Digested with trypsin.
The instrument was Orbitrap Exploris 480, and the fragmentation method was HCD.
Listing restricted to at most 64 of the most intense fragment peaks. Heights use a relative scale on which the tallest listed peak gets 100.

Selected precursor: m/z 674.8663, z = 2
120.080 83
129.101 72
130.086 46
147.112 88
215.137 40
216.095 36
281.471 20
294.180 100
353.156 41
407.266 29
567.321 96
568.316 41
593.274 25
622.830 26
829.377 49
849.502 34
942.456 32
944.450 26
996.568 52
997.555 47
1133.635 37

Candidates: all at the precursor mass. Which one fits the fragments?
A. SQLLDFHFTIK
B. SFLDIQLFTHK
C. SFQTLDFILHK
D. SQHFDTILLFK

Answer: D

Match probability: 99%
Peak identities: [(120.080, "imm. F"), (129.101, "y1-H2O"), (130.086, "y1-NH3"), (147.112, "y1"), (215.137, "internal TI"), (216.095, "b2"), (294.180, "y2"), (353.156, "b3"), (407.266, "y3"), (567.321, "y9(2+)"), (622.830, "y10-NH3(2+)"), (829.377, "b7"), (849.502, "y7"), (942.456, "b8"), (996.568, "y8"), (1133.635, "y9")]